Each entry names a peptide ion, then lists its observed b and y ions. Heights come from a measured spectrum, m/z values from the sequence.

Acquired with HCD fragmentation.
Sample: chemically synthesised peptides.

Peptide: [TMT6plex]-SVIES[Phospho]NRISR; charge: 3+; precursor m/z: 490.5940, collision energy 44
175.119 / 49 [y1]
262.151 / 30 [y2]
266.172 / 4 [y4^2+]
317.202 / 54 [b1]
323.193 / 11 [y5^2+]
375.235 / 30 [y3]
416.271 / 100 [b2]
529.355 / 25 [b3]
531.336 / 3 [y4]
658.397 / 6 [b4]

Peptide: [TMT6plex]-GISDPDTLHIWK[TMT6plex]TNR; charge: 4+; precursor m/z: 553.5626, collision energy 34
175.119 / 8 [y1]
287.192 / 3 [b1]
289.162 / 1 [y2]
374.237 / 5 [y4^2+]
390.210 / 3 [y3]
395.235 / 37 [y7^3+]
400.276 / 9 [b2]
432.929 / 4 [y8^3+]
466.612 / 13 [y9^3+]
467.277 / 59 [y5^2+]
487.308 / 8 [b3]
504.954 / 3 [y10^3+]
523.819 / 67 [y6^2+]
537.305 / 61 [y11^3+]
583.306 / 7 [b9^2+]
592.349 / 80 [y7^2+]
602.335 / 100 [b4]
639.848 / 1 [b10^2+]
648.891 / 15 [y8^2+]
699.414 / 15 [y9^2+]
756.928 / 10 [y10^2+]
805.454 / 6 [y11^2+]
814.414 / 14 [b6]
915.462 / 6 [b7]
933.547 / 2 [y5]
1028.546 / 5 [b8]
1046.631 / 1 [y6]

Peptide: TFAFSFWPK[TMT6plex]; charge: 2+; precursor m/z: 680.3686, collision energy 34
249.123 / 18 [b2]
320.160 / 17 [b3]
376.276 / 24 [y1]
467.229 / 1 [b4]
473.328 / 100 [y2]
554.261 / 2 [b5]
659.408 / 24 [y3]
806.476 / 7 [y4]
887.409 / 1 [b7]
893.508 / 11 [y5]
1040.577 / 2 [y6]
1111.614 / 2 [y7]

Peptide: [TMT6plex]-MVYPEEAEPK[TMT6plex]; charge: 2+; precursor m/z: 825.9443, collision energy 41
361.211 / 100 [b1]
376.276 / 17 [y1]
460.279 / 62 [b2]
473.328 / 88 [y2]
602.371 / 3 [y3]
623.342 / 30 [b3]
673.408 / 5 [y4]
802.451 / 4 [y5]
849.438 / 5 [b5]
931.493 / 1 [y6]
978.480 / 7 [b6]
1028.546 / 7 [y7]
1049.517 / 2 [b7]
1178.560 / 2 [b8]

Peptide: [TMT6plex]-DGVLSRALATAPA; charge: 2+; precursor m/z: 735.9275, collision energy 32
187.108 / 100 [y2]
258.145 / 14 [y3]
345.197 / 28 [b1]
402.219 / 7 [b2]
429.256 / 8 [b6^2+]
464.774 / 5 [b7^2+]
501.287 / 13 [b3]
521.316 / 6 [b8^2+]
556.835 / 12 [b9^2+]
607.359 / 39 [b10^2+]
614.371 / 8 [b4]
642.877 / 84 [b11^2+]
691.404 / 12 [b12^2+]
701.403 / 13 [b5]
857.484 / 4 [y9]
970.568 / 7 [y10]
1041.625 / 3 [b8]
1112.662 / 3 [b9]
1126.658 / 13 [y12]
1213.710 / 5 [b10]
1284.747 / 12 [b11]

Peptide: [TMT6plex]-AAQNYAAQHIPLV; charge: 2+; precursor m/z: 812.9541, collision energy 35
231.170 / 8 [y2]
301.207 / 4 [b1]
328.223 / 21 [y3]
372.244 / 4 [b2]
441.307 / 2 [y4]
500.303 / 8 [b3]
592.804 / 43 [b9^2+]
614.346 / 27 [b4]
649.346 / 6 [b10^2+]
777.409 / 25 [b5]
848.446 / 33 [b6]
919.484 / 45 [b7]
1047.542 / 100 [b8]
1184.601 / 12 [b9]
1297.685 / 2 [b10]

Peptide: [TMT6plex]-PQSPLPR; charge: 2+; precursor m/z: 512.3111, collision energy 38
175.119 / 53 [y1]
272.172 / 24 [y2]
455.282 / 26 [b2]
482.309 / 23 [y4]
542.314 / 71 [b3]
569.341 / 19 [y5]
639.366 / 5 [b4]
697.399 / 7 [y6]
752.450 / 100 [b5]

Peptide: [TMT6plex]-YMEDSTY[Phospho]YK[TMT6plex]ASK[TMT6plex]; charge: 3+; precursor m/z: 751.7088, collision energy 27
376.276 / 11 [y1]
393.234 / 19 [b1]
446.305 / 9 [y4^2+]
463.308 / 15 [y2]
524.274 / 7 [b2]
527.837 / 8 [y5^2+]
534.345 / 12 [y3]
649.352 / 7 [y6^2+]
653.317 / 11 [b3]
699.875 / 5 [y7^2+]
743.391 / 100 [y8^2+]
768.344 / 43 [b4]
800.905 / 14 [y9^2+]
855.376 / 2 [b5]
860.391 / 12 [b9^2+]
865.426 / 4 [y10^2+]
891.603 / 1 [y4]
930.946 / 14 [y11^2+]
939.425 / 3 [b11^2+]
956.423 / 2 [b6]
1199.453 / 1 [b7]

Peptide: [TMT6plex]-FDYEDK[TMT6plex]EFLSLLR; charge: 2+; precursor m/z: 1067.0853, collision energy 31
175.119 / 43 [y1]
288.203 / 7 [y2]
377.239 / 8 [b1]
401.287 / 6 [y3]
492.266 / 54 [b2]
601.403 / 6 [y5]
617.890 / 67 [y8^2+]
675.403 / 13 [y9^2+]
748.472 / 19 [y6]
784.371 / 10 [b4]
821.456 / 100 [y11^2+]
866.945 / 10 [b10^2+]
877.514 / 8 [y7]
878.970 / 9 [y12^2+]
899.398 / 62 [b5]
923.487 / 10 [b11^2+]
980.029 / 19 [b12^2+]
1234.772 / 55 [y8]
1349.799 / 10 [y9]
1385.699 / 14 [b7]
1532.767 / 7 [b8]
1641.905 / 23 [y11]
1959.052 / 8 [b12]

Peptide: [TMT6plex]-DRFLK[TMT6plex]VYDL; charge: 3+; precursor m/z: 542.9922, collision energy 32
132.102 / 50 [y1]
247.129 / 100 [y2]
251.153 / 100 [b2^2+]
345.197 / 75 [b1]
410.192 / 25 [y3]
559.858 / 25 [b5^2+]
609.392 / 25 [b6^2+]
641.890 / 100 [y8^2+]
690.924 / 25 [b7^2+]
748.437 / 25 [b8^2+]

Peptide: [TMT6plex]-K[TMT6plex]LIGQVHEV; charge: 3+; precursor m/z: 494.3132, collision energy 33
118.086 / 1 [y1]
247.129 / 2 [y2]
294.218 / 2 [b1^2+]
350.760 / 4 [b2^2+]
384.188 / 9 [y3]
407.302 / 5 [b3^2+]
435.812 / 5 [b4^2+]
499.842 / 78 [b5^2+]
549.376 / 100 [b6^2+]
617.905 / 12 [b7^2+]
998.676 / 2 [b5]
1097.745 / 2 [b6]

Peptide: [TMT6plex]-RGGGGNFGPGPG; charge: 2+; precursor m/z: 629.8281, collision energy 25
173.092 / 49 [y2]
230.114 / 5 [y3]
327.166 / 64 [y4]
384.188 / 26 [y5]
386.271 / 5 [b1]
438.238 / 3 [b7^2+]
466.749 / 31 [b8^2+]
515.275 / 28 [b9^2+]
531.256 / 8 [y6]
543.786 / 100 [b10^2+]
592.312 / 13 [b11^2+]
728.400 / 11 [b6]
873.385 / 4 [y11]
875.469 / 16 [b7]
932.490 / 64 [b8]
1086.564 / 28 [b10]